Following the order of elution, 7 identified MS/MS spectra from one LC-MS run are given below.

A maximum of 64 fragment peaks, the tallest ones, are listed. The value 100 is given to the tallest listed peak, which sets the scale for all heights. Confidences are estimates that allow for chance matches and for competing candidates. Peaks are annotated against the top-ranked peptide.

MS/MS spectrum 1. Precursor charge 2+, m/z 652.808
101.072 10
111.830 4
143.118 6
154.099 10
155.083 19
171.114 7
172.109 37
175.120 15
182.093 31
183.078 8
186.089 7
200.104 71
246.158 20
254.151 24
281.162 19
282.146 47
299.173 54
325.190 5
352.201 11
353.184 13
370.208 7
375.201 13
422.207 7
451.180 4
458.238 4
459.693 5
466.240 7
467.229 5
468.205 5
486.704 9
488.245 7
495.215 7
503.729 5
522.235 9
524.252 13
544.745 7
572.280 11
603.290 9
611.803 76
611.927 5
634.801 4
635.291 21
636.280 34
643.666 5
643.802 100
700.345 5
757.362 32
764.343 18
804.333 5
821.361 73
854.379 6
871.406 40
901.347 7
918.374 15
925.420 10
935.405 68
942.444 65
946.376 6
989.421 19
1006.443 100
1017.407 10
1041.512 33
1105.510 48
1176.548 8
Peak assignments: y(1) +R 175.120, y(2) +A 246.158, y(3) +E 375.201, y(4) +M(+15.99) 522.235, y(5) +N 636.280, y(6) +Q 764.343, y(7) +G 821.361, y(8) +N 935.405, y(8)^2 468.205, y(9) +A 1006.443, y(9)^2 503.729, y(10) +V 1105.510, y(11) +A 1176.548, b(2) +QA 200.104, b(3) +V 299.173, b(4) +A 370.208, y(4)-CH4SO 458.238, y(5)-CH4SO 572.280, y(6)-CH4SO 700.345, y(7)-CH4SO 757.362, y(7)-NH3 804.333, y(8)-CH4SO 871.406, y(8)-NH3 918.374, y(8)-NH3^2 459.693, y(9)-CH4SO 942.444, y(9)-NH3 989.421, y(9)-NH3^2 495.215, y(10)-CH4SO 1041.512, y(10)-NH3^2 544.745, b(2)-H2O 182.093, b(2)-NH3 183.078, b(3)-H2O 281.162, b(3)-NH3 282.146, b(4)-H2O 352.201, b(4)-NH3 353.184, b(5)-H2O 466.240, b(5)-NH3 467.229, b(6)-NH3 524.252, a(1) 101.072, a(2) 172.109, prec-H2O^2 643.802, internal AV-CO 143.118, internal AV 171.114, internal AN 186.089
Top candidate: QAVANGQNM(+15.99)EAR, confident, 99%
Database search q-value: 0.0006

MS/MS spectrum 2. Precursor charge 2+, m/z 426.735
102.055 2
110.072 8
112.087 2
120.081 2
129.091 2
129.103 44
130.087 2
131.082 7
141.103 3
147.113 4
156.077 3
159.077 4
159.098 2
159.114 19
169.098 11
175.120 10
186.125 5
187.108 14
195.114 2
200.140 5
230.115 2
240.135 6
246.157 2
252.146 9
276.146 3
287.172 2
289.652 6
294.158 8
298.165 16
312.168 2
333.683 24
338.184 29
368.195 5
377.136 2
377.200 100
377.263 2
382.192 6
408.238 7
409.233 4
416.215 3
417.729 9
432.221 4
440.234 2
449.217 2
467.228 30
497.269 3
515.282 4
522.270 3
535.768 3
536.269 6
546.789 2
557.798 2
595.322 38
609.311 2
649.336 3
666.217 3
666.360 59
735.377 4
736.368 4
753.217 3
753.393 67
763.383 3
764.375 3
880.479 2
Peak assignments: y(1) +R 175.120, y(2) +Y 338.184, y(3) +E 467.228, y(4) +K 595.322, y(4)^2 298.165, y(5) +A 666.360, y(5)^2 333.683, y(6) +S 753.393, y(6)^2 377.200, b(2) +VS 187.108, b(5) +AKE 515.282, y(3)-H2O 449.217, y(4)-NH3^2 289.652, y(5)-NH3 649.336, y(6)-H2O 735.377, y(6)-NH3 736.368, y(6)-H2O^2 368.195, b(2)-H2O 169.098, b(3)-H2O 240.135, b(5)-H2O 497.269, a(2) 159.114, prec-H2O^2 417.729, internal SA-CO 131.082, internal SA 159.077, internal AK 200.140, internal SAK 287.172, internal SAKE 416.215, immonium E 102.055, immonium R-NH3 112.087
Top candidate: VSAKEYR, confident, 99%
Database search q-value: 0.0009

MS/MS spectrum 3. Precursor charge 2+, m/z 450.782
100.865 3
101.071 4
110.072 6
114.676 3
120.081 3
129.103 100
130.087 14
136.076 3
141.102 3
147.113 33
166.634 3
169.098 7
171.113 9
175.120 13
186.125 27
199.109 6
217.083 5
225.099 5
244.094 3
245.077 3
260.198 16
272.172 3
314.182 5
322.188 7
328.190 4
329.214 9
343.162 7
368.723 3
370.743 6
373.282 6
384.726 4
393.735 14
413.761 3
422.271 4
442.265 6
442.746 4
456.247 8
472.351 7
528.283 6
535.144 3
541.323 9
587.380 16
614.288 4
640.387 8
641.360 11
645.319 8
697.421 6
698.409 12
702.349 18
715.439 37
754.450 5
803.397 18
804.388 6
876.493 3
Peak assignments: y(1) +K 147.113, y(2) +L 260.198, y(3) +L 373.282, y(4) +V 472.351, y(5) +D 587.380, y(6) +Q 715.439, y(7)^2 +K 422.271, b(2) +GK 186.125, b(3) +Q 314.182, b(5) +DV 528.283, b(6) +L 641.360, b(7) +L 754.450, y(1)-H2O 129.103, y(1)-NH3 130.087, y(6)-H2O 697.421, y(6)-NH3 698.409, y(7)-NH3^2 413.761, b(2)-NH3 169.098, b(7)-H2O^2 368.723, prec-NH3^2 442.265, internal QD 244.094, internal DVL 328.190, internal QDV 343.162, internal QDVL 456.247, immonium Q 101.071
Top candidate: GKQDVLLK, confident, 99%
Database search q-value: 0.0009

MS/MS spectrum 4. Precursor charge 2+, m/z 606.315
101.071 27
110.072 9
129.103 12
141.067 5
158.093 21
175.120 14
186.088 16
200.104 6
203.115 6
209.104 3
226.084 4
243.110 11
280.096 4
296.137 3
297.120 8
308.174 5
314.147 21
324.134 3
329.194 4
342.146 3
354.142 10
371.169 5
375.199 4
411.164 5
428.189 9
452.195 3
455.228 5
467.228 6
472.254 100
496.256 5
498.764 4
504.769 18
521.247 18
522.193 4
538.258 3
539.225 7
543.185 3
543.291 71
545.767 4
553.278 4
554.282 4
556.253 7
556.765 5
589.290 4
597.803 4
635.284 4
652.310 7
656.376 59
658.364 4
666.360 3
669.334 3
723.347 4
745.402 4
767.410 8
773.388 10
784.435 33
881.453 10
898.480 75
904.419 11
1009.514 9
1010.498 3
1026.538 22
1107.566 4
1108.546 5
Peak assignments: y(1) +R 175.120, y(3) +AE 375.199, y(4) +P 472.254, y(5) +A 543.291, y(6) +L 656.376, y(7) +Q 784.435, y(8) +N 898.480, y(9) +Q 1026.538, b(2) +NA 186.088, b(3) +Q 314.147, b(4) +N 428.189, b(5) +Q 556.253, b(6) +L 669.334, y(4)-NH3 455.228, y(7)-NH3 767.410, y(8)-NH3 881.453, y(9)-NH3 1009.514, y(9)-H2O^2 504.769, b(3)-H2O 296.137, b(3)-NH3 297.120, b(4)-NH3 411.164, b(5)-NH3 539.225, b(6)-NH3 652.310, b(7)-NH3 723.347, a(2) 158.093, prec-NH3^2 597.803, internal AQ 200.104, internal QN 243.110, internal QNQ 371.169, immonium Q 101.071
Top candidate: NAQNQLAPAER, confident, 99%
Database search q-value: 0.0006

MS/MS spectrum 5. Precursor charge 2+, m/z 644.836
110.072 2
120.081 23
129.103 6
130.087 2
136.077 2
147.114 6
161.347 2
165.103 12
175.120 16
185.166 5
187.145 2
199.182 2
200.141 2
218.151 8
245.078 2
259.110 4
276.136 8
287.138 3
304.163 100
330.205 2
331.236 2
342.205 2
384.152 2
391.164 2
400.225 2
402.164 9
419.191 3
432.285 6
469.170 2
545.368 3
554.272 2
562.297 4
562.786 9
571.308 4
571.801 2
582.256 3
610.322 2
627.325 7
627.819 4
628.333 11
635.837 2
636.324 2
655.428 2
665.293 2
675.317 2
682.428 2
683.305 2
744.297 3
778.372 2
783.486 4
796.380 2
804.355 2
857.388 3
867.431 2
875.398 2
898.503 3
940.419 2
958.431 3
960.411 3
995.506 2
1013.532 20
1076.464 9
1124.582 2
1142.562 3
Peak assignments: y(1) +K 147.114, y(2) +A 218.151, y(3) +I 331.236, y(4) +T 432.285, y(5) +I 545.368, y(6) +H 682.428, y(8) +DT 898.503, y(9) +D 1013.532, b(2) +FQ 276.136, b(3) +D 391.164, b(6) +DTH 744.297, b(7) +I 857.388, b(8) +T 958.431, b(10) +IA 1142.562, y(1)-H2O 129.103, y(1)-NH3 130.087, y(2)-H2O 200.141, y(10)-H2O^2 562.297, y(10)-NH3^2 562.786, b(2)-NH3 259.110, b(8)-H2O 940.419, prec-NH3^2 636.324, internal DDTH 469.170, immonium H 110.072, immonium F 120.081
Top candidate: FQDDTHITIAK, confident, 99%
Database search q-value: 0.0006

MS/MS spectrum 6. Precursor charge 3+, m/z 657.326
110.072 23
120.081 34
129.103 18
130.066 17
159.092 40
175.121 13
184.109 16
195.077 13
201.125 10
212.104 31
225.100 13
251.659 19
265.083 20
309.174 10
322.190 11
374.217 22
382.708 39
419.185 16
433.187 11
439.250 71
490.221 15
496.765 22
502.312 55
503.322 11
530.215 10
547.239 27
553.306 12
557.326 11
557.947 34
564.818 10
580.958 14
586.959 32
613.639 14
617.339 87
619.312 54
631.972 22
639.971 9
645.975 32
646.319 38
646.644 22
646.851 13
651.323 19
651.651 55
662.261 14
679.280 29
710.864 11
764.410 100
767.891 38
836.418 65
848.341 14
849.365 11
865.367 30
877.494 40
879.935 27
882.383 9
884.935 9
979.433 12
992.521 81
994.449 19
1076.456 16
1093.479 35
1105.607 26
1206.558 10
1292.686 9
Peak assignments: y(1) +R 175.121, y(3) +QA 374.217, y(4) +K 502.312, y(4)^2 251.659, y(5) +D 617.339, y(5)^2 309.174, y(6) +F 764.410, y(6)^2 382.708, y(7) +L 877.494, y(7)^2 439.250, y(8) +D 992.521, y(8)^2 496.765, y(9) +L 1105.607, y(9)^2 553.306, y(11)^2 +EW 710.864, y(12)^2 +N 767.891, y(13)^2 +H 836.418, y(13)^3 557.947, y(14)^2 +S 879.935, y(14)^3 586.959, y(15)^3 +P 619.312, b(2) +NP 212.104, b(6) 679.280, b(7) +W 865.367, b(7)^2 433.187, b(9) +LD 1093.479, b(9)^2 547.239, b(10) +L 1206.558, b(2)-NH3 195.077, b(6)-NH3 662.261, b(7)-NH3 848.341, b(9)-NH3 1076.456, a(2) 184.109, prec-H2O^3 651.323, prec-NH3^3 651.651, internal SH 225.100, immonium H 110.072, immonium F 120.081, immonium W 159.092
Top candidate: NPSHNEWLDLFDKQAR, confident, 99%
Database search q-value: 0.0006

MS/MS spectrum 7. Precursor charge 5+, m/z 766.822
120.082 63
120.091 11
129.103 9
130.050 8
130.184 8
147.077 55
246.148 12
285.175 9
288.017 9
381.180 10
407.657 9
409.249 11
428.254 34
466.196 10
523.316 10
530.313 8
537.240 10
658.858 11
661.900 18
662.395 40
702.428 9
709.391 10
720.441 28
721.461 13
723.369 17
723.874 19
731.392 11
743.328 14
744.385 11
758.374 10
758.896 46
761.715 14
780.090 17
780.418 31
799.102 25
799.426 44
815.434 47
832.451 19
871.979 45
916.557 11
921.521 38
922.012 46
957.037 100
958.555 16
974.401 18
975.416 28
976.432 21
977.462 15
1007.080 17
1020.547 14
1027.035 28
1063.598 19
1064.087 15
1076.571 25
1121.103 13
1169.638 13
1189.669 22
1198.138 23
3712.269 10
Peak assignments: y(10)^2 658.858, y(11)^2 +E 723.369, y(12)^2 +A 758.896, y(13)^2 +I 815.434, y(14)^2 +L 871.979, y(15)^2 +V 921.521, y(16)^2 +A 957.037, y(18)^2 +NV 1063.598, y(18)^3 709.391, y(19)^2 +D 1121.103, y(20)^2 +P 1169.638, y(20)^3 780.090, y(21)^2 +G 1198.138, y(21)^3 799.102, b(7) 720.441, b(8)^2 +P 409.249, b(9) +V 916.557, b(12) +ESG 1189.669, b(29)^3 1020.547, b(7)-H2O 702.428, immonium F 120.082, y(11)^2 isotope 723.874, y(20)^3 isotope 780.418
Top candidate: AAIIHTLPVESGFVGPDNVAVLIAEEPYREPEKIR, probable, 90%
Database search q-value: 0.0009

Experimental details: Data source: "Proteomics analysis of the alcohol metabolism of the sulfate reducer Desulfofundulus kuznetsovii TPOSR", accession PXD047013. Sample origin: Desulfofundulus sp. TPOSR. Recorded for this sample: strain: TPOSR (DSM 110707); genome: GCF_011393055.1; material: cells; treatment: methanol (20 mM) as electron donor; time: mid-exponential phase. Peptides were produced with trypsin as the protease. MS instrument: Orbitrap Exploris 480 | fragmentation: HCD.